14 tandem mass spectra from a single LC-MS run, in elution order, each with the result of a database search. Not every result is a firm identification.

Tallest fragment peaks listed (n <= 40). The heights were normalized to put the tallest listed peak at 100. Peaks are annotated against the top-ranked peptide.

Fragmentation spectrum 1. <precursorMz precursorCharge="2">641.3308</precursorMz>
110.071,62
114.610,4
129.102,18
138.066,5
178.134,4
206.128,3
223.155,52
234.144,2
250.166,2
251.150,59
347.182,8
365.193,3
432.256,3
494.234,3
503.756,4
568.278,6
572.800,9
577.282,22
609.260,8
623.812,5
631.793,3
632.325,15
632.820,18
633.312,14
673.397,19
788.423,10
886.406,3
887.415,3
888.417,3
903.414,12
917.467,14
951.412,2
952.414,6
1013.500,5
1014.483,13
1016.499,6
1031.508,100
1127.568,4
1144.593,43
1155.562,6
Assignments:
ion	m/z
immonium H	110.071
y1-H2O	129.102
a2	223.155
b2	251.150
b3-H2O	347.182
b3	365.193
y3	432.256
b4	494.234
b8++	503.756
b9++	568.278
y9++	572.800
b5	609.260
parent-H2O++	632.325
parent-NH3++	632.820
y5	673.397
y6	788.423
y7	917.467
y8-H2O	1013.500
y8-NH3	1014.483
y8	1031.508
y9-NH3	1127.568
y9	1144.593
Likeliest peptide: HLNEDQLREK - 99%
Formula: C53H88N18O19 | Share of listed intensity explained: 82% | Neutral mass: 1280.647 Da

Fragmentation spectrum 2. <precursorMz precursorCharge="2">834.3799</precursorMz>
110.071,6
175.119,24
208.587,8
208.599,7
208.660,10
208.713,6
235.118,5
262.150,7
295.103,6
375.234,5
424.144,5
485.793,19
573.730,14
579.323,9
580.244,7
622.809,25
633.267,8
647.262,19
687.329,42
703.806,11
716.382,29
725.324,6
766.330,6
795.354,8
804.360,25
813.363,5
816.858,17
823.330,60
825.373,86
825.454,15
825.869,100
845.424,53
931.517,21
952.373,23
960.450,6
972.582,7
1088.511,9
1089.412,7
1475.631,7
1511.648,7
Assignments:
ion	m/z
immonium H	110.071
y1	175.119
y2	262.150
b2	295.103
y3	375.234
b3	424.144
b9++	573.730
y5	579.323
b4	580.244
y10++	622.809
b10++	647.262
y11++	687.329
b11++	703.806
y6	716.382
b6	823.330
parent-H2O++	825.373
parent-NH3++	825.869
y7	845.424
b7	952.373
y8	960.450
y9	1088.511
b12-H2O	1475.631
Likeliest peptide: [+27.9949]-HEERQDEHGFISR - 75%
Neutral mass: 1666.745 Da

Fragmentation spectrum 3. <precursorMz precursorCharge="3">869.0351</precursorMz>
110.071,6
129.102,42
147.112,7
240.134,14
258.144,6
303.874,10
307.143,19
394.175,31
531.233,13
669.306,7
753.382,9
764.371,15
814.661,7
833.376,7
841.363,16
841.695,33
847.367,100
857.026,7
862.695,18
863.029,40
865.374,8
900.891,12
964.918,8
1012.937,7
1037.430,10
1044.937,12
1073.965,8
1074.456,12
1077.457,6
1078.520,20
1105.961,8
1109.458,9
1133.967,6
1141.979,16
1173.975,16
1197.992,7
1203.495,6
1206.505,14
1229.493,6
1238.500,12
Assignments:
ion	m/z
immonium H	110.071
y1-H2O	129.102
y1	147.112
b2-H2O	240.134
b2	258.144
y2	307.143
y3	394.175
y4	531.233
y14-CH4SO++	833.376
y6	841.363
parent-CH4SO+++	847.367
parent-H2O+++	862.695
parent-NH3+++	863.029
y14++	865.374
y15++	900.891
y16++	964.918
y17-CH4SO++	1012.937
b17++	1037.430
y17++	1044.937
b10	1074.456
y18-CH4SO++	1077.457
b18++	1105.961
y18++	1109.458
y19-CH4SO++	1141.979
y19++	1173.975
b11	1203.495
y20-CH4SO++	1206.505
b20++	1229.493
y20++	1238.500
Likeliest peptide: KEEEC[+57.0215]QAGAAEM[+15.9949]REQFYHSC[+57.0215]K picked at isotope +1 - 99%
Formula: C106H162N32O39S3 | Share of listed intensity explained: 79% | Neutral mass: 2604.083 Da (M+1 peak)

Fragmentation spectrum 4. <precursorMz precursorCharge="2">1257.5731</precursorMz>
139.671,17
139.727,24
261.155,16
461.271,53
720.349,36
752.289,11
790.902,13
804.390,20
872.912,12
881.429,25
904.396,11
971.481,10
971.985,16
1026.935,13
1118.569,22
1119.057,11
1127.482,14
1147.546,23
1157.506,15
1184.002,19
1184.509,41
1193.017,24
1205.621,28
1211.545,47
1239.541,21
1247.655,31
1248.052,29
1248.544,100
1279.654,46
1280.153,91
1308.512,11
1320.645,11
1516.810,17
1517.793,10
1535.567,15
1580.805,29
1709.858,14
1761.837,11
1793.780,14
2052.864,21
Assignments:
ion	m/z
y2	261.155
y4	461.271
y7	720.349
b6	752.289
y16-NH3++	872.912
y16++	881.429
b18++	1026.935
y11	1205.621
parent-H2O++	1248.052
parent-NH3++	1248.544
b11	1308.512
y12	1320.645
y16	1761.837
b15	1793.780
b18	2052.864
Likeliest peptide: LSFC[+57.0215]EDQNAQDRNSKGSDSLNK picked at isotope +1 - 90%
Formula: C100H161N33O41S | Share of listed intensity explained: 39% | Neutral mass: 2513.132 Da (M+1 peak)

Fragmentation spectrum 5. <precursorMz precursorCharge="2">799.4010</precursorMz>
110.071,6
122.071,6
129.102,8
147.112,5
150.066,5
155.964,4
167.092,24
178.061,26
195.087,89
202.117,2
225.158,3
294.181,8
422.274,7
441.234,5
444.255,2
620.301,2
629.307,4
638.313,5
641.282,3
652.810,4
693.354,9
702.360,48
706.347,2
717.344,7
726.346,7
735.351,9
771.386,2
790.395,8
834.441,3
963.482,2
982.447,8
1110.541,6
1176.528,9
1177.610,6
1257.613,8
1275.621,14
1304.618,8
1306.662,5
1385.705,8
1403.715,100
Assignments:
ion	m/z
immonium H	110.071
y1-H2O	129.102
y1	147.112
a2	167.092
b2	195.087
y2	294.181
y3	422.274
internal PETL	441.234
b11++	652.810
y11-H2O++	693.354
y11++	702.360
y5	706.347
b12-H2O++	717.344
b12++	726.346
parent-H2O++	790.395
y6	834.441
y7	963.482
b10	1176.528
y9	1177.610
b11	1304.618
y10	1306.662
y11-H2O	1385.705
y11	1403.715
Likeliest peptide: GHPETLEKFDKFK + a sodium ion in place of a proton (+21.982 Da) (site open) - 90%
Neutral mass: 1596.787 Da

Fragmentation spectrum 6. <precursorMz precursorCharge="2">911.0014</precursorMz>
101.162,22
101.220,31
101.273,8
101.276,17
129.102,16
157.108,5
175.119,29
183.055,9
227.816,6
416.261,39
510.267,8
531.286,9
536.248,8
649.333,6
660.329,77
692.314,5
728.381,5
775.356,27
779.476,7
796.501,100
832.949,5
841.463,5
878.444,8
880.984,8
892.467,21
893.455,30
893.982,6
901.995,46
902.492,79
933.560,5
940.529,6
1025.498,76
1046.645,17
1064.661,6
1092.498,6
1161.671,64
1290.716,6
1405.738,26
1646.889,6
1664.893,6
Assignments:
ion	m/z
y1-H2O	157.108
y1	175.119
y3	416.261
y4	531.286
y5	660.329
y6	775.356
b7-NH3	779.476
b7	796.501
y14++	832.949
parent-H2O++	901.995
parent-NH3++	902.492
b8	933.560
y8	1025.498
b9	1046.645
b10	1161.671
b11	1290.716
b12	1405.738
b14	1646.889
y14	1664.893
Likeliest peptide: RKVLAIDHLN[+0.9840]EDQLR - 99%
Formula: C78H133N25O25 | Share of listed intensity explained: 73% | Neutral mass: 1819.988 Da

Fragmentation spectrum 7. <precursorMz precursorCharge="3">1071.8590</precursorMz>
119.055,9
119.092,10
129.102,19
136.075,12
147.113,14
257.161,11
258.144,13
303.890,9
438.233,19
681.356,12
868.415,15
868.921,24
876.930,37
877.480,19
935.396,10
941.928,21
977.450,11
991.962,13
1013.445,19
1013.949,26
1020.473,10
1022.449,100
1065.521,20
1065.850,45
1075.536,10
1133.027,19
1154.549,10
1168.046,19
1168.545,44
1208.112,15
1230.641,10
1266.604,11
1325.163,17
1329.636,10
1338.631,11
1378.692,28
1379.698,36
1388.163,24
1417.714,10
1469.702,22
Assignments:
ion	m/z
y1-H2O	129.102
immonium Y	136.075
y1	147.113
y2-H2O	257.161
y2-NH3	258.144
y3	438.233
y6	681.356
y8	877.480
b9	935.396
b18++	991.962
b19++	1020.473
parent-H2O+++	1065.521
parent-NH3+++	1065.850
y20++	1075.536
b21++	1133.027
b22++	1168.545
y22++	1208.112
y12	1230.641
b24++	1266.604
y24++	1325.163
b26-H2O++	1329.636
b26++	1338.631
b27++	1388.163
b28++	1469.702
Likeliest peptide: ASGANYSFHKESGRFQ[+0.9840]DVGPQAPVGSVYQK picked at isotope +1 - 80%; ASGANYSFHKESGRFQDVGPQ[+0.9840]APVGSVYQK picked at isotope +1 - 5%
Neutral mass: 3212.555 Da (M+1 peak)

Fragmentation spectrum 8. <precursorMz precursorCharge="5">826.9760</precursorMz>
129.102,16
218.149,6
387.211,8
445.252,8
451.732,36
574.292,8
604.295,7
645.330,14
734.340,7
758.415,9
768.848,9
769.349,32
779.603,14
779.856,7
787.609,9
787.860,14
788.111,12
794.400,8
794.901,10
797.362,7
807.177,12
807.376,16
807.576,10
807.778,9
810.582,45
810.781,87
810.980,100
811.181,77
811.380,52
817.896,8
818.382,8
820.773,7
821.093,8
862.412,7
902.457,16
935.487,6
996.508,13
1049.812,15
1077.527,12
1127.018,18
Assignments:
ion	m/z
y1-H2O	129.102
y2	218.149
b7++	387.211
b8++	451.732
y7	769.349
b8	902.457
Likeliest peptide: TSRVSELEDFIN[+0.9840]GPNNAHIQQVGDRC[+57.0215]YEEGMYEAAK picked at isotope +2 - 45%; TSRVSELEDFINGPNN[+0.9840]AHIQQVGDRC[+57.0215]YEEGMYEAAK picked at isotope +2 - 5%; TSRVSELEDFINGPN[+0.9840]NAHIQQVGDRC[+57.0215]YEEGMYEAAK picked at isotope +2 - 5%
Neutral mass: 4129.844 Da (M+2 peak)

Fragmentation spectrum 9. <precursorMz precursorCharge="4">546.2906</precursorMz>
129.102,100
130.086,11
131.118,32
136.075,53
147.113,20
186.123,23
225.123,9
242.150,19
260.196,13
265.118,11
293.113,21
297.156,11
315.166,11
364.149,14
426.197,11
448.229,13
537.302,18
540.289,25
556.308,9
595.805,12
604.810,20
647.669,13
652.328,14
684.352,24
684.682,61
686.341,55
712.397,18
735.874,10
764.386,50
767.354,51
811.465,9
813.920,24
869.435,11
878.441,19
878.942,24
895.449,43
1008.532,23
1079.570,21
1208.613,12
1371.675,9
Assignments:
ion	m/z
y1-H2O	129.102
y1-NH3	130.086
immonium Y	136.075
y1	147.113
internal GK	186.123
b2-NH3	225.123
b2	242.150
y2	260.196
internal YE-CO	265.118
internal YE	293.113
internal GKE-H2O	297.156
internal GKE	315.166
internal YEA	364.149
y7++	448.229
y4	537.302
y9++	540.289
b5	556.308
y10-H2O++	595.805
y10++	604.810
y17+++	647.669
y5	652.328
y11++	686.341
b7	712.397
y12++	735.874
y13++	764.386
y6	767.354
b8	811.465
y14++	813.920
y15-H2O++	869.435
y15++	878.441
y15++ M+1	878.942
y7	895.449
y8	1008.532
y9	1079.570
y10	1208.613
y11	1371.675
Likeliest peptide: LQGKEVGVYEALKDDSW[+3.9949]LK - 90%
Formula: C98H156N24O32 | Share of listed intensity explained: 87% | Neutral mass: 2181.133 Da

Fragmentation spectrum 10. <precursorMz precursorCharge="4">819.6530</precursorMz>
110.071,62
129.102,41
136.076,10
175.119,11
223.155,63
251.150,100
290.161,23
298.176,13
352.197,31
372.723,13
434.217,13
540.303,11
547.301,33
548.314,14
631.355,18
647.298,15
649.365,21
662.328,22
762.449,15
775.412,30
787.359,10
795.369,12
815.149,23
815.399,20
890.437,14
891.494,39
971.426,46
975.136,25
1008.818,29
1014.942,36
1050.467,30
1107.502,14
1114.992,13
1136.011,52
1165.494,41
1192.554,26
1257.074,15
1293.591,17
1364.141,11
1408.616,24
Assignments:
ion	m/z
immonium H	110.071
immonium Y	136.076
y1	175.119
a2	223.155
b2	251.150
internal TPV	298.176
b3	352.197
b7-H2O++	372.723
y3	434.217
internal PVTLE	540.303
y4	547.301
b5	548.314
b6-H2O	631.355
y10++	647.298
b6	649.365
y5	662.328
b7	762.449
y6	775.412
y20+++	795.369
parent-NH3++++	815.149
parent-NH3++++ M+1	815.399
y7	890.437
b8	891.494
y15++	971.426
y25+++	975.136
y26+++	1008.818
y16++	1014.942
y8	1050.467
y18++	1107.502
y19++	1136.011
y9	1165.494
y20++	1192.554
y21++	1257.074
y10	1293.591
y23++	1364.141
y11	1408.616
Likeliest peptide: HLTPVTLELGGKSPC[+57.0215]YIDKDC[+57.0215]DLDIVC[+57.0215]R picked at isotope +1 - 99%
Formula: C140H228N38O46S3 | Share of listed intensity explained: 92% | Neutral mass: 3274.583 Da (M+1 peak)

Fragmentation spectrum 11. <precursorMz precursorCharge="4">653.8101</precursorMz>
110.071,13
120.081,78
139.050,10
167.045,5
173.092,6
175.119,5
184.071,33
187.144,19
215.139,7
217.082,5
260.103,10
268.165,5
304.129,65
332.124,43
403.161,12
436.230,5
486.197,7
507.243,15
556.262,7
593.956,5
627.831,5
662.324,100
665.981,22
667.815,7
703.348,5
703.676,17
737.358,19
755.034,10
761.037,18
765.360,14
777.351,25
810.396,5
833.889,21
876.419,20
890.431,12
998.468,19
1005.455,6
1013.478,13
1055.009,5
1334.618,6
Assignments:
ion	m/z
immonium H	110.071
immonium F	120.081
y1	175.119
internal SE	217.082
y3	436.230
b5-H2O	486.197
y8++	507.243
y13+++	556.262
y14+++	593.956
y10++	627.831
y5	662.324
y16+++	665.981
y17+++	703.676
y12++	765.360
y6	777.351
y13++	833.889
y7	876.419
y14++	890.431
y16++	998.468
y8	1013.478
y17++	1055.009
Likeliest peptide: GTFSQ[-17.0265]LSELHC[+57.0215]DKLHVDPENFR - 70%
Neutral mass: 2611.211 Da

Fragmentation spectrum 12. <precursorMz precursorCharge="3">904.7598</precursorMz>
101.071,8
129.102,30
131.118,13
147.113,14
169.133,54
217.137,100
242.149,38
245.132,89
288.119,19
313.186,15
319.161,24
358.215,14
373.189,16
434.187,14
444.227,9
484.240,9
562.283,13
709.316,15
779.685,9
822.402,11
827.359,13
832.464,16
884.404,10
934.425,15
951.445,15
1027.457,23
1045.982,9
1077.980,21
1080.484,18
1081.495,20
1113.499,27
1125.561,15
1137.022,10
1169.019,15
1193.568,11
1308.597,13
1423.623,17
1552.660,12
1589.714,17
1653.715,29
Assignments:
ion	m/z
immonium Q	101.071
y1-H2O	129.102
y1	147.113
a2	217.137
internal LQ	242.149
b2	245.132
internal TGE	288.119
internal LQA	313.186
y3	319.161
b3	358.215
internal MLQ	373.189
y4	434.187
internal MLQA	444.227
y5	562.283
y6	709.316
y7	822.402
y14++	827.359
y16++	934.425
y8	951.445
y18++	1027.457
y19-CH4SO++	1045.982
y19++	1077.980
y9	1080.484
y20-CH4SO++	1081.495
y20++	1113.499
y21-NH3++	1169.019
y10	1193.568
y11	1308.597
y12	1423.623
y13	1552.660
y14-CH4SO	1589.714
y14	1653.715
Likeliest peptide: IMLQATGETITEDDIEELM[+15.9949]KDGDK picked at isotope +1 - 99%
Formula: C112H187N27O46S2 | Share of listed intensity explained: 84% | Neutral mass: 2711.258 Da (M+1 peak)

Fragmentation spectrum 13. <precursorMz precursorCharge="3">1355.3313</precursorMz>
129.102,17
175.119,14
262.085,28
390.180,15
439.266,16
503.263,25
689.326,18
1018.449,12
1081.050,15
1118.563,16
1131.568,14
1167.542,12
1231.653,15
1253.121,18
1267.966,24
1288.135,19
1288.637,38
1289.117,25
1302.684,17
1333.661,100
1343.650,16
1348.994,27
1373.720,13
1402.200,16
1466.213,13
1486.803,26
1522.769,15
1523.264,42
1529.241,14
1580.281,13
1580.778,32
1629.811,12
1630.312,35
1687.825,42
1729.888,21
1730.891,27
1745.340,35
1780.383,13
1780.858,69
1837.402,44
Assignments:
ion	m/z
y1	175.119
b2	262.085
b3	390.180
b4-CH4SO	439.266
b4	503.263
b6	689.326
b9	1018.449
y10	1118.563
b21++	1167.542
y11	1231.653
y24++	1253.121
y36+++	1267.966
y25++	1288.637
y12	1302.684
parent-CH4SO+++	1333.661
parent-H2O+++	1348.994
y13	1373.720
y27++	1402.200
y14	1486.803
y29++	1523.264
y30++	1580.778
y31++	1630.312
y32++	1687.825
y17	1729.888
y17 M+1	1730.891
y33++	1745.340
y34++	1780.858
y35++	1837.402
Likeliest peptide: NM[+15.9949]KLADDVDLEQVAN[+0.9840]ETHGHVGADLAALC[+57.0215]SEAALQAIR picked at isotope +1 - 55%; NM[+15.9949]KLADDVDLEQVANETHGHVGADLAALC[+57.0215]SEAALQAIR picked at isotope +2 - 20%; NM[+15.9949]KLADDVDLEQ[+0.9840]VANETHGHVGADLAALC[+57.0215]SEAALQAIR picked at isotope +1 - 15%
Deamidation and a 13C precursor both add about 1 Da.
Neutral mass: 4062.972 Da (M+1 peak)

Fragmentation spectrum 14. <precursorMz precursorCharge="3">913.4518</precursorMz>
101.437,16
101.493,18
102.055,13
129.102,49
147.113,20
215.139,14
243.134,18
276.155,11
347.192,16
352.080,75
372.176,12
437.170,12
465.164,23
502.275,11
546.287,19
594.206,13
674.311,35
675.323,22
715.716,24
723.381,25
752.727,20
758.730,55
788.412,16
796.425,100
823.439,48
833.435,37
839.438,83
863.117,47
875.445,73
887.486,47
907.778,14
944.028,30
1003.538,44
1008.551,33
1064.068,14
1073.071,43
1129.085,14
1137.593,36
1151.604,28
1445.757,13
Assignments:
ion	m/z
immonium E	102.055
y1-H2O	129.102
y1	147.113
internal EL-CO	215.139
internal EL	243.134
y2	276.155
y3	347.192
b3	352.080
internal ELE	372.176
a4	437.170
b4	465.164
y9++	502.275
y5	546.287
b5	594.206
y6	675.323
y13++	723.381
y7	788.412
y21+++	796.425
y15++	823.439
y22+++	839.438
y23+++	863.117
y8	875.445
y16++	887.486
parent-NH3+++	907.778
y17++	944.028
y9	1003.538
y18++	1008.551
y19-H2O++	1064.068
y19++	1073.071
y20-NH3++	1129.085
y20++	1137.593
y13	1445.757
Likeliest peptide: C[+47.9847]AELEEELKTVTNNLKSLEAQAEK - 85%
Formula: C113H192N30O46S | Share of listed intensity explained: 81% | Neutral mass: 2737.334 Da

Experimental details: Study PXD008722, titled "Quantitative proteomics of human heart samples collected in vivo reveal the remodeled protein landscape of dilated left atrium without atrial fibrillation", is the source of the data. The biological material was derived from Homo sapiens. The sample: material: right atrium biopsy; clinical group: mitral valve regurgitation; fraction: 9. Protease for the digest: trypsin. Spectra from Q Exactive, fragmentation method HCD.